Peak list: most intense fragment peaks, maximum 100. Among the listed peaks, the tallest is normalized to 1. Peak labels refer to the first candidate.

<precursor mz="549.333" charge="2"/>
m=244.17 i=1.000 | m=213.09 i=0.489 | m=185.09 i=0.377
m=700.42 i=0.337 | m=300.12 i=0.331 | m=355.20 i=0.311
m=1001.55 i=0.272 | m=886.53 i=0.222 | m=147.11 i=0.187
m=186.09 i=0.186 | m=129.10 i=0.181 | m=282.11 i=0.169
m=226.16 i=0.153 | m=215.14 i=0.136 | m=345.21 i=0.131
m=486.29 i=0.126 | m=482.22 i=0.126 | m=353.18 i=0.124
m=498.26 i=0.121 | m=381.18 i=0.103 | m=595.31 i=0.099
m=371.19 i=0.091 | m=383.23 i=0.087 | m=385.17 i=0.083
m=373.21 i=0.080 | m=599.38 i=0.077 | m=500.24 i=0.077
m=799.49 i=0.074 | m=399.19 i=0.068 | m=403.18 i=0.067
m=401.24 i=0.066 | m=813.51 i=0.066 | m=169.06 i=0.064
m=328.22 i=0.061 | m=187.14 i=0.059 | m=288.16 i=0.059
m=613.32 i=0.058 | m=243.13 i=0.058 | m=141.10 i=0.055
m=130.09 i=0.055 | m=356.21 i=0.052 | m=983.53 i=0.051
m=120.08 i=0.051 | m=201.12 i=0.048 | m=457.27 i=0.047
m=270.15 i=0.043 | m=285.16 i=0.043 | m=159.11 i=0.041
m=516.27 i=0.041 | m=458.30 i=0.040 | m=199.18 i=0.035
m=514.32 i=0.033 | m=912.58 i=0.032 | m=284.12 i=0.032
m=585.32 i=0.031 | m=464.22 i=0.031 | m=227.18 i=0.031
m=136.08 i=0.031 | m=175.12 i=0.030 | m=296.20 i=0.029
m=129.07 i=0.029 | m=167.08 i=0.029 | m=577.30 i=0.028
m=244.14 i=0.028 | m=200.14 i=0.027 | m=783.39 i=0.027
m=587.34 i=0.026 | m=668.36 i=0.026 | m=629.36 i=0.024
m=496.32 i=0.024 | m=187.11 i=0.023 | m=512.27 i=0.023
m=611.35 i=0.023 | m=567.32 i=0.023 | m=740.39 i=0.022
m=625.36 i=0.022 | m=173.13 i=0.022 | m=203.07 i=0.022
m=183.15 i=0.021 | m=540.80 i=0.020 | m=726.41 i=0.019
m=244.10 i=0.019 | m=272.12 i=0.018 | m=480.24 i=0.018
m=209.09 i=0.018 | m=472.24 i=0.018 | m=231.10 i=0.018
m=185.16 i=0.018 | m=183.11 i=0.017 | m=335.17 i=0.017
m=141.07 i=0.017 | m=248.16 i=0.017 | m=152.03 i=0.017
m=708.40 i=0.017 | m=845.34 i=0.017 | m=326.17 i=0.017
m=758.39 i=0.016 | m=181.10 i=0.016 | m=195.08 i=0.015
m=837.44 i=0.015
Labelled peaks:
| m/z | ion |
|---|---|
| 147.11 | y1+ +K |
| 248.16 | y2+ +T |
| 345.21 | y3+ +P |
| 458.30 | y4+ +L |
| 587.34 | y5+ +E |
| 700.42 | y6+ +L |
| 813.51 | y7+ +L |
| 912.58 | y8+ +V |
| 186.09 | b2+ +GQ |
| 285.16 | b3+ +V |
| 129.10 | y1-H2O+ |
| 130.09 | y1-NH3+ |
| 169.06 | b2-NH3+ |
Proposed sequence: GQVLLELPTK
Estimated confidence: good, 90%
Molecular formula: C50H88N12O15
Calculated monoisotopic mass: 1096.6492 Da
Intensity explained: 17%
Bonds covered: 8 of 9
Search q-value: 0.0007
Observed mass: 1096.651 Da
Order taken from the database: G1-Q2

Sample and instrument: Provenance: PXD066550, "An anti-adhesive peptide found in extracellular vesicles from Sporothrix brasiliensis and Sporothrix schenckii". Source organism: Sporothrix sp. The digesting enzyme was trypsin. Instrument: Orbitrap Exploris 480, HCD.